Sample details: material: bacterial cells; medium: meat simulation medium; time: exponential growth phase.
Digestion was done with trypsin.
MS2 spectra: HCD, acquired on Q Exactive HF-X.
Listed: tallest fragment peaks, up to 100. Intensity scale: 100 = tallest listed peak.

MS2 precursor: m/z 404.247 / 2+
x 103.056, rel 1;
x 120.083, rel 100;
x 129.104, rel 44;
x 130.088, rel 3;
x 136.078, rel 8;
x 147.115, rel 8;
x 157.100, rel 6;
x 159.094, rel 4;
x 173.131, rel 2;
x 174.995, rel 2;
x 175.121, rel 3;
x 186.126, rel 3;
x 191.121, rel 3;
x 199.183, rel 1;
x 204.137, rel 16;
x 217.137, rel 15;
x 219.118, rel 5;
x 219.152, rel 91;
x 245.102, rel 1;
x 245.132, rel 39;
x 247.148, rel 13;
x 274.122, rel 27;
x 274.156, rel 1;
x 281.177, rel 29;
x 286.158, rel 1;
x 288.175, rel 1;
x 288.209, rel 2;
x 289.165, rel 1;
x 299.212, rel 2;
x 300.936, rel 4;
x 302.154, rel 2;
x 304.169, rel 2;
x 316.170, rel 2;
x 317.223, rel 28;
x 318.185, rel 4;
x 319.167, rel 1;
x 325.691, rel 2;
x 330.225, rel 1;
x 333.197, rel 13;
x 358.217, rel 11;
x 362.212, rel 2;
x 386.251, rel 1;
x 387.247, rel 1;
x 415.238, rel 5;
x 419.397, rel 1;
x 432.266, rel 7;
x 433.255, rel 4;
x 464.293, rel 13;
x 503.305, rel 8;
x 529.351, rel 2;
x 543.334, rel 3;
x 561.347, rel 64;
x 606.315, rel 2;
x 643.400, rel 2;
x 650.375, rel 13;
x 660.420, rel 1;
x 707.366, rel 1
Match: FVPFIGK
ID confidence: almost certain, 99%
Close rivals: -
Chemical formula: C42H62N8O8 | Calculated monoisotopic mass: 806.4691 Da | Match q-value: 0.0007 | Precursor neutral mass: 806.479 Da
Interpreted peaks: Imm-F at 120.083; y1-H2O+ at 129.104; y1-NH3+ at 130.088; y1+ at 147.115; y2-H2O+ at 186.126; y2+ at 204.137; internal PF-CO at 217.137; a2+ at 219.152; internal PF at 245.132; b2+ at 247.148; y5++ at 281.177; y3-H2O+ at 299.212; y3+ at 317.223; internal FIG at 318.185; internal PFI at 358.217; internal PFIG at 415.238; y4+ at 464.293; y5+ at 561.347; y6+ at 660.420
Further peaks fit a co-eluting peptide: GVFAVWK, charge 2, m/z 403.74; its peaks: b2+ at 157.100; b3+ at 304.169; y2+ at 333.197; y3+ at 432.266; y4+ at 503.305; y5+ at 650.375